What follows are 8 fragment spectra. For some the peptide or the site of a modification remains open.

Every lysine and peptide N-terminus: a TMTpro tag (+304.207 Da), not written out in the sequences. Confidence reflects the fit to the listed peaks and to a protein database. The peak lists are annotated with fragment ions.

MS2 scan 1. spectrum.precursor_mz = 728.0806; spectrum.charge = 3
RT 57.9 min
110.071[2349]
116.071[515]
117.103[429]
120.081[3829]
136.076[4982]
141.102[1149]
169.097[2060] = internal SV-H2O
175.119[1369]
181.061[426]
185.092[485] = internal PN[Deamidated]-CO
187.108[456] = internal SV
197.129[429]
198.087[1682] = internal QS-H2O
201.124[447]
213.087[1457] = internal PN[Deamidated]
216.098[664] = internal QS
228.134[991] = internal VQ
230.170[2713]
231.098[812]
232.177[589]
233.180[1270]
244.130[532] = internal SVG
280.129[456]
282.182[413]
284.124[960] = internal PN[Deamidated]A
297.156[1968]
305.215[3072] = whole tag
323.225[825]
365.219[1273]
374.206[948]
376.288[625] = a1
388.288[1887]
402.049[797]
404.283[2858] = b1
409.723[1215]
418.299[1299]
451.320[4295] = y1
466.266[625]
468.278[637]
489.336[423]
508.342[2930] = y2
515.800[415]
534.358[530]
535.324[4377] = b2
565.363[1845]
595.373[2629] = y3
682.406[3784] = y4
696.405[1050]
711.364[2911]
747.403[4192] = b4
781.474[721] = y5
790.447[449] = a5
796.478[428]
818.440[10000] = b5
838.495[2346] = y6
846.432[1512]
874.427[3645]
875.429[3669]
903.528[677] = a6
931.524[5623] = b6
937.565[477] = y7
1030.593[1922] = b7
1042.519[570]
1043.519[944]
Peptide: VMPN[Deamidated]AIVQSVGVSSGK
Posterior probability: 95%
Chemical formula: C83[13C]14H166N20[15N]4O29S
Source protein: Apoptosis-inducing factor 1, mitochondrial (AIFM1, O95831)

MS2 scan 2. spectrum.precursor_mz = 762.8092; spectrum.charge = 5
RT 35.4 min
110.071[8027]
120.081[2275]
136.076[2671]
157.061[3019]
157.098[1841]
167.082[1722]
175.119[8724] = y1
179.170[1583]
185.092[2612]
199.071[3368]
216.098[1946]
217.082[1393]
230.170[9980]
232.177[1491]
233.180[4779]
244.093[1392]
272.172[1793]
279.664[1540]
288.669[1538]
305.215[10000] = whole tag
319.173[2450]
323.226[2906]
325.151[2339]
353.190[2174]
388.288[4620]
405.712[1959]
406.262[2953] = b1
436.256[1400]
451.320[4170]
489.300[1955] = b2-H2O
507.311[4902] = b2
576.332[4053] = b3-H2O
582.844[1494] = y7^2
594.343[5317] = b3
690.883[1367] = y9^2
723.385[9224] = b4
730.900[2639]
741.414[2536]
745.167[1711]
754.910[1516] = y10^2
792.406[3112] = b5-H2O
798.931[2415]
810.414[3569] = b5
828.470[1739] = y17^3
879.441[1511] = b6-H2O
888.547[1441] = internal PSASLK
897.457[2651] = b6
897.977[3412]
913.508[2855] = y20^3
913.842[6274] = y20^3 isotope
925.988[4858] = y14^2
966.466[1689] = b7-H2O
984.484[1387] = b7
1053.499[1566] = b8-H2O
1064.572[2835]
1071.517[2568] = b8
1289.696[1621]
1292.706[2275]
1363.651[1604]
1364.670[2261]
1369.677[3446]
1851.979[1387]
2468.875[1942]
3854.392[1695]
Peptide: TTSESSSSPSASLKGPTSQESQLNAMKR at M+1
Posterior probability: 90%
Not ruled out: TTSESSSSPSASLKGPTSQ[Deamidated]ESQLNAMKR, 5%
A deamidated peptide is hard to tell from a heavier isotope of the unmodified one.
Chemical formula: C140[13C]21H273N39[15N]6O57S
Source protein: Integrator complex subunit 12 (INTS12, Q96CB8)

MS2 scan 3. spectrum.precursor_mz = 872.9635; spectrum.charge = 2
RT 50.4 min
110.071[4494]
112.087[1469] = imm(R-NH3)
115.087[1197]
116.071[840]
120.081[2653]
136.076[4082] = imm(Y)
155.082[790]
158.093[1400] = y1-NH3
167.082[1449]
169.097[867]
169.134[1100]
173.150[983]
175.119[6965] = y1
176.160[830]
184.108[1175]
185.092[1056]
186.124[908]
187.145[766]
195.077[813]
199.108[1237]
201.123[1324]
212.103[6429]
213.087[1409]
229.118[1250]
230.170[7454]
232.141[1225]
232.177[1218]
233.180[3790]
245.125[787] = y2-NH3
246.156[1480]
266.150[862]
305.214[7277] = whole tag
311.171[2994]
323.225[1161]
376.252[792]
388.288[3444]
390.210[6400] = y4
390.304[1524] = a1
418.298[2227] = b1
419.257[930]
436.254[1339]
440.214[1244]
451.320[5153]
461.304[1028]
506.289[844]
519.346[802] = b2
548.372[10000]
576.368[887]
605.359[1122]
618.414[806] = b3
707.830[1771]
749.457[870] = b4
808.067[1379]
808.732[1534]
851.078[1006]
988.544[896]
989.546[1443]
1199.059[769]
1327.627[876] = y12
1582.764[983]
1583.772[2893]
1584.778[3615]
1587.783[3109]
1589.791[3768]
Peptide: LTVMYSQIN[Deamidated]GASR
Posterior probability: 95%
Chemical formula: C69[13C]7H126N18[15N]2O24S
Source protein: E3 ubiquitin/ISG15 ligase TRIM25 (TRIM25, Q14258)

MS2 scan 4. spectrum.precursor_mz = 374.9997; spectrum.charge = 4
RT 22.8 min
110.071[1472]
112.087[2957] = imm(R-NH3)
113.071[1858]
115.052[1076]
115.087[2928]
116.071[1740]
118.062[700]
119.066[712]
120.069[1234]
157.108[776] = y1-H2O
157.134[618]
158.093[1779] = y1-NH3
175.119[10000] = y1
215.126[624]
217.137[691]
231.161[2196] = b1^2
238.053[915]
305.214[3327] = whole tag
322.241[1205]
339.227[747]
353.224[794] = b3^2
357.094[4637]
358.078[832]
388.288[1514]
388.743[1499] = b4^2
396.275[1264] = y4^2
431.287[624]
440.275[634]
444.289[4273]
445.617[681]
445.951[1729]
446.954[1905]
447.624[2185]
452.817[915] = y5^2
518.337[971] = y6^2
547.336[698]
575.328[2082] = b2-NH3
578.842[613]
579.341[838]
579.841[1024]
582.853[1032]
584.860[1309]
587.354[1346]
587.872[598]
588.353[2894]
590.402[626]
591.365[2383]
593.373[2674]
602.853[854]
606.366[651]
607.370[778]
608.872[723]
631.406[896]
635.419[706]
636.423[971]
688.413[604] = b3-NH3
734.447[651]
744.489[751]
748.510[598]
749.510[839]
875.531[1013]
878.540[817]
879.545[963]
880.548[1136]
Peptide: RMLAIKR at M+1
Posterior probability: 99%
Chemical formula: C54[13C]14H124N16[15N]4O14S

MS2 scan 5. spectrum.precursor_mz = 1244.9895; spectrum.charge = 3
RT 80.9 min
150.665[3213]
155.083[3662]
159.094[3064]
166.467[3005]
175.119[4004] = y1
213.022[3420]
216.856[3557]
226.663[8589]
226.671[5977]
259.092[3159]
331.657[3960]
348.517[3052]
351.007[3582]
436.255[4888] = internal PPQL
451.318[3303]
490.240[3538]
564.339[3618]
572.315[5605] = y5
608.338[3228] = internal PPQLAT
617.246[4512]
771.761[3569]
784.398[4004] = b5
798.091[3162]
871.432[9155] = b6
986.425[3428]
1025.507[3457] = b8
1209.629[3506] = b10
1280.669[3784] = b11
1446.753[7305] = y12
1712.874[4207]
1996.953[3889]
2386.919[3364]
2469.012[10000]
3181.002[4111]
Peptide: GYGMASPGLAAPSLTPPQLATPNLQQFFPQATR at M+1
Posterior probability: 85%
Not ruled out: another sequence or form, 15%
Chemical formula: C163[13C]7H264N42[15N]2O48S
Source protein: Cip1-interacting zinc finger protein (CIZ1, Q9ULV3)

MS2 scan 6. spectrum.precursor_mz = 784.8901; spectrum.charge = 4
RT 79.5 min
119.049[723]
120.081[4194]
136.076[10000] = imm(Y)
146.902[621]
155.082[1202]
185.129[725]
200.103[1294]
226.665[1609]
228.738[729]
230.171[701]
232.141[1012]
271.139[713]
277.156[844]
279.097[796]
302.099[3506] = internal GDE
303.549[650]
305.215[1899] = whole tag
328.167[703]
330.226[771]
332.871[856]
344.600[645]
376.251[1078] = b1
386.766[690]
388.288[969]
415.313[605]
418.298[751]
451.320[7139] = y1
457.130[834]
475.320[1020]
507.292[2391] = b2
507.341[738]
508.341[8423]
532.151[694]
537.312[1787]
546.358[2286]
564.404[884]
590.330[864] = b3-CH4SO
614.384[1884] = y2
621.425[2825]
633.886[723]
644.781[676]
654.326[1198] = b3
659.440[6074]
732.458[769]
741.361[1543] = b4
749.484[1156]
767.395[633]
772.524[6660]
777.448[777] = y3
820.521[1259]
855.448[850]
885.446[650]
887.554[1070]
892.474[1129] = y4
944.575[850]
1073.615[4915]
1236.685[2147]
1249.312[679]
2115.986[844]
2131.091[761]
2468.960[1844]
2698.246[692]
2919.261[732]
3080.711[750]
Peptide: AMM[Oxidation]SIN[Deamidated]GDEDSAAALGLLYDYYK
Posterior probability: 65%
Not ruled out: AMM[Oxidation]SINGDEDSAAALGLLYDYYK at M+1, 25%
A deamidated peptide is hard to tell from a heavier isotope of the unmodified one.

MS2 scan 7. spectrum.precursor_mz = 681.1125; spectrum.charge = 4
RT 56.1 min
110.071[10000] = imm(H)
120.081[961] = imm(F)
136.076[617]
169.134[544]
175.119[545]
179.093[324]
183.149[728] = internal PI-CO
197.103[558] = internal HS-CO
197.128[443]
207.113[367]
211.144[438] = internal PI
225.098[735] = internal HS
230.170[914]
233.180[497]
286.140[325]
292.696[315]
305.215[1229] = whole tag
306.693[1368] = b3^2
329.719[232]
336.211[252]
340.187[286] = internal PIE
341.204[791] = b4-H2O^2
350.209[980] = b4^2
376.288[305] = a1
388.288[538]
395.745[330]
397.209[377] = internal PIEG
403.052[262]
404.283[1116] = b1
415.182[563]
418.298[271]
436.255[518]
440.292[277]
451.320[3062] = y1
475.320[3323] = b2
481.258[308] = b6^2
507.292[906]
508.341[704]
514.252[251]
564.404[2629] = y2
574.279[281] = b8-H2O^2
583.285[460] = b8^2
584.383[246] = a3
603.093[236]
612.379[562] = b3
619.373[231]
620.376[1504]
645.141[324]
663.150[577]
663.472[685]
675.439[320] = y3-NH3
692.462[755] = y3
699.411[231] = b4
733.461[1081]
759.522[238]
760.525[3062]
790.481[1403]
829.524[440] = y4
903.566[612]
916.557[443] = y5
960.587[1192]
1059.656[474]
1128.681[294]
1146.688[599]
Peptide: VAHSFN[Deamidated]CTPIEGMLSHQLK
Posterior probability: 95%
Chemical formula: C108[13C]14H195N27[15N]4O34S2
Source protein: Proliferation-associated protein 2G4 (PA2G4, Q9UQ80)

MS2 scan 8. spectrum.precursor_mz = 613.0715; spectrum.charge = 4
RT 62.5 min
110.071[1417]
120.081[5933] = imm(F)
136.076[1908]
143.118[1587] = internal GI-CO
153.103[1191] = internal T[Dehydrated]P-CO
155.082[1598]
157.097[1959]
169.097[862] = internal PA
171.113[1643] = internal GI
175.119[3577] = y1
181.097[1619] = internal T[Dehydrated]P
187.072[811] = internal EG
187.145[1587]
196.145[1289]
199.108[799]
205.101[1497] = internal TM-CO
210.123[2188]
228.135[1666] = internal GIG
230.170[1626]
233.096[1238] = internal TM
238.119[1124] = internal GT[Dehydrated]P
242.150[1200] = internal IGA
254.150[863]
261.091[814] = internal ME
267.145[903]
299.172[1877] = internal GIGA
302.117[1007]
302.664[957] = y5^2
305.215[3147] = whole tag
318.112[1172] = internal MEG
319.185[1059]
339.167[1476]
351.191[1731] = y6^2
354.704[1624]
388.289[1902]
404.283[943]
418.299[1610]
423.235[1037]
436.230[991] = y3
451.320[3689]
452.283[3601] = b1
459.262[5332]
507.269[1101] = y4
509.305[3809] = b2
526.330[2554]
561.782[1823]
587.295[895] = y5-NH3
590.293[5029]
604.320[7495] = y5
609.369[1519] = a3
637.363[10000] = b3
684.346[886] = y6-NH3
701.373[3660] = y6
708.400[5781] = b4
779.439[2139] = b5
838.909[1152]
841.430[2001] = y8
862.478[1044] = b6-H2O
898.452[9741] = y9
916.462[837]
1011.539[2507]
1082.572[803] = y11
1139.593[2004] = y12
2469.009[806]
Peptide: FGQAATMEGIGAIGGT[Dehydrated]PPAFNR
Posterior probability: 85%
Not ruled out: another sequence or form, 15%
Chemical formula: C103[13C]7H170N28[15N]2O31S
Source protein: Non-POU domain-containing octamer-binding protein (NONO, Q15233)

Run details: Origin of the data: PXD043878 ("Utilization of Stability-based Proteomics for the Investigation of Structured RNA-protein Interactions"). Sample organism: Homo sapiens. Enzyme: trypsin. Peptides were fragmented with HCD and the spectra were recorded on Orbitrap Exploris 480.